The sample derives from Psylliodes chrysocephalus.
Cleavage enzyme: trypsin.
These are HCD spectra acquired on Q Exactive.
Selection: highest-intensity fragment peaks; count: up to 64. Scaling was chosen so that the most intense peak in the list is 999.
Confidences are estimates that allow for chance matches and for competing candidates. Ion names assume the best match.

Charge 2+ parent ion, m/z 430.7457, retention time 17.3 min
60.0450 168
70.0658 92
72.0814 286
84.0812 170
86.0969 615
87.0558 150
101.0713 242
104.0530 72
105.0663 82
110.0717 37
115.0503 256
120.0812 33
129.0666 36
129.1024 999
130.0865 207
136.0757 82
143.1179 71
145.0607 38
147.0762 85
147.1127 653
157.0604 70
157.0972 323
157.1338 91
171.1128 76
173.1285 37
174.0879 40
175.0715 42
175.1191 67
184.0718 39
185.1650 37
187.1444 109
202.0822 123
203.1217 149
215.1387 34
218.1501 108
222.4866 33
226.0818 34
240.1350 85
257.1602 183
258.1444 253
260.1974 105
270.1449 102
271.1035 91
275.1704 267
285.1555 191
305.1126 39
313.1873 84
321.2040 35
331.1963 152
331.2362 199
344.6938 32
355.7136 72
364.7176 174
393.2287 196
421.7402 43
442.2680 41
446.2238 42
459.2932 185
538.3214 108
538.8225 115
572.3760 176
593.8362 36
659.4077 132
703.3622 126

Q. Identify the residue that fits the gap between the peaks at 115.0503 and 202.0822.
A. The spacing comes out at 87.0319. That corresponds to serine (S), residue mass 87.0320.

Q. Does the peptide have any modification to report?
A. The answer is no.

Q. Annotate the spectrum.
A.
60.0450 → immonium S
84.0812 → immonium K-NH3
86.0969 → immonium L/I
87.0558 → a2
101.0713 → immonium Q
115.0503 → b2
129.1024 → y1-H2O
130.0865 → y1-NH3
147.1127 → y1
174.0879 → a3
184.0718 → b3-H2O
202.0822 → b3
260.1974 → y2
271.1035 → b4-H2O
313.1873 → internal LQA
321.2040 → y6-H2O^2
331.2362 → y3
364.7176 → y7-H2O^2
393.2287 → y8-H2O^2
421.7402 → p-H2O^2
442.2680 → y4-NH3
459.2932 → y4
572.3760 → y5
659.4077 → y6

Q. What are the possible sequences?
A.
* GGSSLQAIK, 0.99

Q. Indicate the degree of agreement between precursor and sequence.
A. The theoretical m/z is 430.7454, which gives an error of +0.6 ppm.

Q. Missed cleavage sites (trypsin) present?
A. None were missed.

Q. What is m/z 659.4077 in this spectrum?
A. That's y6 at m/z 659.4077, in other words the last 6 residues (SLQAIK), charge 1+.

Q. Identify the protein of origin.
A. H15 domain-containing protein (PSYICH_LOCUS15562, A0A9P0GL40), residues 9 to 17 (other genes whose proteins hold it: 2).